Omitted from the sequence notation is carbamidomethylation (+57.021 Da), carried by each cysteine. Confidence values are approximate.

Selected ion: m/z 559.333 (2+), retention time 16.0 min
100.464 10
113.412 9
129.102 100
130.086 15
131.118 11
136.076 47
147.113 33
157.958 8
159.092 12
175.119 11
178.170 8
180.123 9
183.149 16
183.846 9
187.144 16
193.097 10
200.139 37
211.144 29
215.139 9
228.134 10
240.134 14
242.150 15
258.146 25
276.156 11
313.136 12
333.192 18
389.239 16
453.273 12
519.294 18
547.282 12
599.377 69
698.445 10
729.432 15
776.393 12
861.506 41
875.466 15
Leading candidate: KQYVPIIEK (confidence 99%)
Modified residues: none; Theoretical neutral mass: 1116.6543 Da; Species: Mus musculus; Cleavage: one end was not made by the enzyme
Peak labels: 129.102 is y1-H2O | 130.086 is y1-NH3 | 136.076 is imm Y | 147.113 is y1 | 183.149 is internal PI-CO | 211.144 is internal PI | 240.134 is b2-NH3 | 258.146 is y2-H2O | 276.156 is y2 | 389.239 is y3 | 453.273 is internal PIIE | 519.294 is b4 | 599.377 is y5 | 698.445 is y6 | 729.432 is b6 | 861.506 is y7

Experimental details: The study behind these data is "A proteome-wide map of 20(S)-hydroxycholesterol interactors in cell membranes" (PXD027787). This sample is of Mus musculus origin. The sample: strain: NIH3T3; material: cell lysate; extract: biotinylated 20(S)-hydroxycholesterol probe pulldown. Cleaved with trypsin. The spectra were recorded with HCD fragmentation.